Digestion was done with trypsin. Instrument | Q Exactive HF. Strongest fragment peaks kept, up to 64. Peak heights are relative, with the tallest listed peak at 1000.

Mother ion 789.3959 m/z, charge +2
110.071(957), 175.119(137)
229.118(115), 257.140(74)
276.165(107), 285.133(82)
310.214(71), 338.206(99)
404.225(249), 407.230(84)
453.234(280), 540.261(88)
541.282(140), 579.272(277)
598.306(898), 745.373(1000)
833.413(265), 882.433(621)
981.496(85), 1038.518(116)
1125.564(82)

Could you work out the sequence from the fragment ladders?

The uncharged mass of the precursor at m/z 789.3959 (2+) is 1576.777 Da.

y ions read from the C-terminal end; the starting point is water plus a proton (19.018):
y1 175.119: +156.101 = R
y2 276.165: +101.046 = T
y3 404.225: +128.060 = Q
y4 541.282: +137.057 = H
y5 598.306: +57.024 = G
y6 745.373: +147.067 = F
y7 882.433: +137.060 = H
y8 981.496: +99.063 = V
y9 1038.518: +57.022 = G
y10 1125.564: +87.046 = S
Difference between MH+ and the last y ion: 452.22 = residues not identified by this step

With a proton (1.007) as the starting point, the b ladder from the N-terminus reads:
b? 338.206: +337.199 = residues not identified by this step
b? 453.234: +115.028 = D
b? 540.261: +87.027 = S
b? 833.413: +293.152 = a gap consistent with H + R

Together the steps give [337.199 Da]DSGVHFGHQTR, with each open stretch written as its mass.

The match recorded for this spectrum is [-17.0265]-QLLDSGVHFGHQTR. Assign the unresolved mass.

337.199 Da is [-17.0265]-QLL, whose residues add up to 337.200.
Its calculated mass is 1576.775 Da, and the precursor gives 1576.777.

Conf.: 0.99
Fragment annotation:
  175.119 y1 +R
  276.165 y2 +T
  404.225 y3 +Q
  541.282 y4 +H
  598.306 y5 +G
  745.373 y6 +F
  882.433 y7 +H
  981.496 y8 +V
  1038.518 y9 +G
  1125.564 y10 +S
  338.206 b3 +[-17.0265]-QLL
  453.234 b4 +D
  540.261 b5 +S
  833.413 b8 +GVH
  579.272 b6-18
  310.214 a3
  229.118 LD internal
  257.140 HF-28 internal
  285.133 HF internal
  110.071 immonium H